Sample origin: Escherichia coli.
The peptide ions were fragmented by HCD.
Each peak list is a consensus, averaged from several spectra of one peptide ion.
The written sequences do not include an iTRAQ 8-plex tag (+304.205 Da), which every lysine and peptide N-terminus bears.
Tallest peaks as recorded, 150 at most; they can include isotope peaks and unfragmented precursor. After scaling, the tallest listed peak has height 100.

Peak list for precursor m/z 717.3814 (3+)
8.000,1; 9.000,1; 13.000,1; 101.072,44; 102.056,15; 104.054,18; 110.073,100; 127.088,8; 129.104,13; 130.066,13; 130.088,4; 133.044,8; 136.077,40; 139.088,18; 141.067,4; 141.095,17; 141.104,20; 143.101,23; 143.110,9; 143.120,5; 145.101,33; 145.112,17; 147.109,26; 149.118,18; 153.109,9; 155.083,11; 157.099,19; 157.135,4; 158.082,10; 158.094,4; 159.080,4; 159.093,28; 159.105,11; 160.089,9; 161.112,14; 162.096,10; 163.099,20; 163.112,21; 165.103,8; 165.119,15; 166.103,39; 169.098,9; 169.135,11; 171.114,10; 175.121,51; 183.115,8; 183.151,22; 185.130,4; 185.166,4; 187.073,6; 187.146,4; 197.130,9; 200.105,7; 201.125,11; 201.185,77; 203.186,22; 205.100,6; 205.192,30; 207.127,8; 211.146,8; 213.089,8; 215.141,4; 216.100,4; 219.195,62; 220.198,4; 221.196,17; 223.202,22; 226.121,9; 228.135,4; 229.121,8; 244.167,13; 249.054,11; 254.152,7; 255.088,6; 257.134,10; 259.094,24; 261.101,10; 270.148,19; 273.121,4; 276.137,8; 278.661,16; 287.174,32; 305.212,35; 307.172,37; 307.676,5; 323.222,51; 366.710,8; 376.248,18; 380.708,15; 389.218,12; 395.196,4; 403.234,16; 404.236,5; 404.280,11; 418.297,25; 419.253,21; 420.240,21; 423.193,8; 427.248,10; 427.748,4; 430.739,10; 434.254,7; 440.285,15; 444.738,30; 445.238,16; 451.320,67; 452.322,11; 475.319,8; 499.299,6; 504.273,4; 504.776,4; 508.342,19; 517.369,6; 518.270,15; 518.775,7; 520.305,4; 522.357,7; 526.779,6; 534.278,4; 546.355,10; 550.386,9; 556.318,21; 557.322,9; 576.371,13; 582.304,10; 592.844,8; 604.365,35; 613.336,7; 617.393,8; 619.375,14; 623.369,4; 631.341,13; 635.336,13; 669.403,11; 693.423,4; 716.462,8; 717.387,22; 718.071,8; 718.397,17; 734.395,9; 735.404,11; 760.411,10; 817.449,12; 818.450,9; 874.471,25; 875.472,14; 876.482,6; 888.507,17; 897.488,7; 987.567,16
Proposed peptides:
  NHGFQFQLGSVIDIDR, near certain, 99%
Modifications: only the fixed ones | Molecular formula: C89[13C]7H148N27[15N]O28 | Theoretical neutral mass: 2149.1223 Da | Species: Escherichia coli | Order taken from the database: F6-Q7, S10-V11, I14-D15
Peak assignments: 101.07 is immonium Q, 110.07 is immonium H, 158.09 is y1-17, 175.12 is y1, 270.15 is b2-17(2+), 273.12 is y2-17, 278.66 is b2(2+), 305.21 is cleaved tag, 307.17 is b3(2+), 307.68 is b3(2+) iso1, 380.71 is b4(2+), 389.22 is internal FQL, 403.23 is y3, 404.24 is y3 iso1, 419.25 is b1, 444.74 is b5(2+), 445.24 is b5(2+) iso1, 518.27 is y4, 556.32 is b2, 557.32 is b2 iso1, 582.30 is b7(2+), 613.34 is b3, 631.34 is y5, 717.39 is parent(3+), 760.41 is b4, 817.45 is y7, 818.45 is y7 iso1, 874.47 is y8, 875.47 is y8 iso1, 876.48 is y8 iso2, 987.57 is y9